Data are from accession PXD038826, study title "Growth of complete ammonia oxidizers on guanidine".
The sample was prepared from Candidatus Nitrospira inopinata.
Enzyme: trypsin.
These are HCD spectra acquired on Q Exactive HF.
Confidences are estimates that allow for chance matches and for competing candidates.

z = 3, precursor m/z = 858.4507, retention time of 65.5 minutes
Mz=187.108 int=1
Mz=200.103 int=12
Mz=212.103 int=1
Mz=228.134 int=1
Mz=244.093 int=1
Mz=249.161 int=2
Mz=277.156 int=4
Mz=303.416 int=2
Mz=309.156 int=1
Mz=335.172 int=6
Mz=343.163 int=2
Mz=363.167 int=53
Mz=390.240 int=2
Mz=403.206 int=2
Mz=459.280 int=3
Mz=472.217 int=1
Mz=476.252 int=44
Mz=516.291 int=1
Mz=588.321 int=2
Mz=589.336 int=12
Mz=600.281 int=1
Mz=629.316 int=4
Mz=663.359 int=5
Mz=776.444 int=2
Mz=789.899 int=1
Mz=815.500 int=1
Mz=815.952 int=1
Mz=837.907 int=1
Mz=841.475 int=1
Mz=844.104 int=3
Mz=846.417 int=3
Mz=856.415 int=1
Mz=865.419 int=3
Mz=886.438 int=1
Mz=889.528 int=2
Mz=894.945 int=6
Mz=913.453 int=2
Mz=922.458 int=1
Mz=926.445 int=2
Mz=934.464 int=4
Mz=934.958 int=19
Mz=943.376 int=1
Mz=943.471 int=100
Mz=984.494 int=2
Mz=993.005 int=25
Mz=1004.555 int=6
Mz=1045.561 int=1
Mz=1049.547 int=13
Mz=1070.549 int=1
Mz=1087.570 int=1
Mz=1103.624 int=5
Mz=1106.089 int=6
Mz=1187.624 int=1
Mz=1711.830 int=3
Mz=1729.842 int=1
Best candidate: [+43.0058]-GVYLLVPPNYQAQAWLEEQRR
Probability: 90%
Competing matches: nothing close
Formula: C117H177N33O33
Calculated mass: 2572.3187 Da
Precursor mass error: +4.5 ppm
Explained intensity: 85%
Protein match: NmrA-like domain-containing protein (NITINOP_0176, A0A0S4KPC9)
Protein positions: 66-86
Peak labels:
200.103: b2
212.103: int. PN
249.161: int. YL-CO
277.156: int. YL
309.156: int. PPN
335.172: a3
363.167: b3
390.240: int. YLL
459.280: y3
472.217: int. PPNY
476.252: b4
588.321: y4
589.336: b5
600.281: int. PPNYQ
837.907: y13-NH3++
846.417: y13++
886.438: y14-NH3++
894.945: y14++
934.464: y15-H2O++
934.958: y15-NH3++
943.471: y15++
984.494: y16-NH3++
993.005: y16++
1049.547: y17++
1070.549: y8-NH3
1087.570: y8
1106.089: y18++
1187.624: y19++